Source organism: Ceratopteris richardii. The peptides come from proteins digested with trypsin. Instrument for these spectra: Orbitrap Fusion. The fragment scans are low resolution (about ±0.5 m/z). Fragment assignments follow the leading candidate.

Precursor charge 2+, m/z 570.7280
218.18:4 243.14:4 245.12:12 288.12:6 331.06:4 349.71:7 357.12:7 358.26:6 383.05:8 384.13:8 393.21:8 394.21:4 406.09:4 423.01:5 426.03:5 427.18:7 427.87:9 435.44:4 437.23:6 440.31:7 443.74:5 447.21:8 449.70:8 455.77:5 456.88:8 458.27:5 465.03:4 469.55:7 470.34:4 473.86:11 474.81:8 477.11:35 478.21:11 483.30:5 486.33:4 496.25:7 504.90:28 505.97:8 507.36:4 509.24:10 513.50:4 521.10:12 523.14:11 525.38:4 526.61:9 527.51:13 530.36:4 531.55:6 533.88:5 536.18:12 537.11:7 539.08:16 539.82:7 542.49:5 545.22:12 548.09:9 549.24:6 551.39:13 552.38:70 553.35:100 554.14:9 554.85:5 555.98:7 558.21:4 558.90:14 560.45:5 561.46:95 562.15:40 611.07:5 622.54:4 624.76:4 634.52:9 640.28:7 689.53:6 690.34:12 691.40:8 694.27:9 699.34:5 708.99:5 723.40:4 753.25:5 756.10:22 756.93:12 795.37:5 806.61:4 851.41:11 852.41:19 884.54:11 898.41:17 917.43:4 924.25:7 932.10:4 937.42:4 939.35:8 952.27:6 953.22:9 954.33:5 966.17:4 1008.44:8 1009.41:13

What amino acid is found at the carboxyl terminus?
That is arginine (R).

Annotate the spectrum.
694.27 is y5, 1009.41 is y8, 447.21 is b4, 288.12 is a3, 561.46 is parent-H2O++

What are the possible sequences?
MPSMDEQM(+15.99)R
How sure: 0.90

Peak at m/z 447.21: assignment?
That's b4 at m/z 447.21, in other words the first 4 residues (MPSM), charge 1+.

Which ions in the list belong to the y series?
y5 and y8.